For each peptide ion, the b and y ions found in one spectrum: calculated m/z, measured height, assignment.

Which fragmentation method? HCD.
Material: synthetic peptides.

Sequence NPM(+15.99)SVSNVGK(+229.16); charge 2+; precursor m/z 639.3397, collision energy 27
(212.103,7) [b2] (359.138,17) [b3] (376.276,9) [y1] (433.297,88) [y2] (446.170,18) [b4]
(532.366,29) [y3] (533.792,24) [y8^2] (545.239,14) [b5] (582.318,87) [y9^2] (632.271,14) [b6]
(646.409,20) [y4] (733.441,100) [y5] (832.509,17) [y6] (845.382,12) [b8] (919.541,30) [y7]

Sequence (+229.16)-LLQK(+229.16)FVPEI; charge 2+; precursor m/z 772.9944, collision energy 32
(343.254,6) [b1] (358.197,17) [y3] (456.338,4) [b2] (457.266,1) [y4] (471.331,7) [b4^2]
(544.865,34) [b5^2] (584.397,2) [b3] (594.399,100) [b6^2] (642.926,1) [b7^2] (707.447,16) [b8^2]
(941.655,1) [b4] (961.592,1) [y6] (1088.723,4) [b5] (1187.792,8) [b6] (1202.735,2) [y8]

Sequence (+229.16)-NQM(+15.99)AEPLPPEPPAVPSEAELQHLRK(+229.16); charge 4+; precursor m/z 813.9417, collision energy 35
(344.213,2) [b1] (376.276,18) [y1] (472.272,8) [b2] (512.335,8) [y6^2] (512.961,5) [y11^3]
(602.014,6) [y14^3] (612.375,6) [y8^2] (619.307,12) [b3] (634.365,69) [y15^3] (690.344,12) [b4]
(720.412,5) [y10^2] (742.081,100) [y18^3] (768.938,77) [y11^2] (818.473,11) [y12^2] (819.387,43) [b5]
(853.991,8) [y13^2] (902.518,30) [y14^2] (916.440,10) [b6] (951.044,74) [y15^2] (1015.565,4) [y16^2]
(1029.524,69) [b7] (1064.092,10) [y17^2] (1112.618,22) [y18^2] (1352.672,5) [b10] (1536.870,20) [y11]

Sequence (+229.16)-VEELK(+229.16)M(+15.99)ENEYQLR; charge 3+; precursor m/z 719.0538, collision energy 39
(175.119,100) [y1] (288.203,17) [y2] (329.239,50) [b1] (416.262,12) [y3] (458.281,62) [b2]
(529.337,41) [b5^2] (579.325,48) [y4] (587.324,91) [b3] (602.854,3) [b6^2] (667.375,2) [b7^2]
(700.408,40) [b4] (708.367,11) [y5] (724.397,2) [b8^2] (788.918,3) [b9^2] (822.410,32) [y6]
(951.453,20) [y7]

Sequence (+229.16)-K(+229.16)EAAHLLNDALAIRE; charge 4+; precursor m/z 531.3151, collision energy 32
(148.060,1) [y1] (304.162,1) [y2] (332.539,23) [b5^3] (358.739,1) [b2^2] (370.234,13) [b6^3]
(394.258,2) [b3^2] (407.929,4) [b7^3] (417.246,5) [y3] (429.776,24) [b4^2] (445.943,9) [b8^3]
(484.285,44) [b9^3] (488.283,21) [y4] (498.306,100) [b5^2] (507.965,9) [b10^3] (554.848,21) [b6^2]
(601.367,16) [y5] (611.390,3) [b7^2] (668.411,1) [b8^2] (672.404,13) [y6] (725.925,4) [b9^2]
(761.443,2) [b10^2] (787.431,9) [y7] (858.545,2) [b4] (901.474,20) [y8] (1014.558,4) [y9]

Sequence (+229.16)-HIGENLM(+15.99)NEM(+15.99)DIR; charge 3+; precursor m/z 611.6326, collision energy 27
(175.119,10) [y1] (269.171,4) [b3^2] (288.203,18) [y2] (333.692,11) [b4^2] (367.229,14) [b1]
(390.714,100) [b5^2] (397.179,4) [y6^2] (403.230,7) [y3] (447.256,56) [b6^2] (470.697,12) [y7^2]
(480.313,9) [b2] (520.773,30) [b7^2] (527.239,10) [y8^2] (537.335,4) [b3] (550.265,14) [y4]
(577.795,7) [b8^2] (642.316,7) [b9^2] (666.377,12) [b4] (679.308,13) [y5] (715.834,1) [b10^2]
(733.834,1) [y12^2] (773.347,4) [b11^2] (780.420,24) [b5] (793.351,36) [y6] (893.504,10) [b6]
(940.386,19) [y7] (1040.540,3) [b7] (1053.470,2) [y8]